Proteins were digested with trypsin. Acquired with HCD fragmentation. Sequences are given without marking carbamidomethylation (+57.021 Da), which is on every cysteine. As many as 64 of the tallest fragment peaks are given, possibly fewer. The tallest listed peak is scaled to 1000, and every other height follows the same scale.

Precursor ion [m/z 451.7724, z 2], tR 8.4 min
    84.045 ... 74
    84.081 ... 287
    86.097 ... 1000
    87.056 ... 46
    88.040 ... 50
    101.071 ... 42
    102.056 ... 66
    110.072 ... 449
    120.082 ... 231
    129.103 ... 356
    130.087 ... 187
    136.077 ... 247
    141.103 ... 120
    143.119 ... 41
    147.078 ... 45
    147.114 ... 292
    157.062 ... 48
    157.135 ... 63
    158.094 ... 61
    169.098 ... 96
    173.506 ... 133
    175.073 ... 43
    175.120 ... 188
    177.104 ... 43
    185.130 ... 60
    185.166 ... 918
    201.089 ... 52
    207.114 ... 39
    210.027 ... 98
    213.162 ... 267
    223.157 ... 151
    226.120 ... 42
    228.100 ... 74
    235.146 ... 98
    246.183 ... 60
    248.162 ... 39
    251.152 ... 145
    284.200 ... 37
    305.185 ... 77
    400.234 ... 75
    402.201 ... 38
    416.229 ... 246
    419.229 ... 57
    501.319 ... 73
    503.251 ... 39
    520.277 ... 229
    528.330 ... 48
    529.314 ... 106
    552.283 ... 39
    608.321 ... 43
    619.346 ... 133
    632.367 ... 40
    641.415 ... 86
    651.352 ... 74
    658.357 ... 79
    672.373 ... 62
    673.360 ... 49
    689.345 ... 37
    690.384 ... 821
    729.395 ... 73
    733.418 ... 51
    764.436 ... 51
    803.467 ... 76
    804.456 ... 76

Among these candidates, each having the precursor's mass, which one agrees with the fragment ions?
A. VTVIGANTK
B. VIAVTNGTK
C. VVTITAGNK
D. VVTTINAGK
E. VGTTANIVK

B
b and y ions with a match: 3 for A, 10 for B, 2 for C, 2 for D and 3 for E.

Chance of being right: 0.99
Identified fragments: y1 (147.114), y2 (248.162), y3 (305.185), y4 (419.229), y5 (520.277), y6 (619.346), y7 (690.384), y8 (803.467), b2 (213.162), b3 (284.200), y1-H2O (129.103), y1-NH3 (130.087), y4-NH3 (402.201), y5-NH3 (503.251), y7-H2O (672.373), y7-NH3 (673.360), a2 (185.166), int(IA-CO) (157.135), int(IA) (185.130), Imm-K-NH3 (84.081), Imm-L/I (86.097), Imm-N (87.056)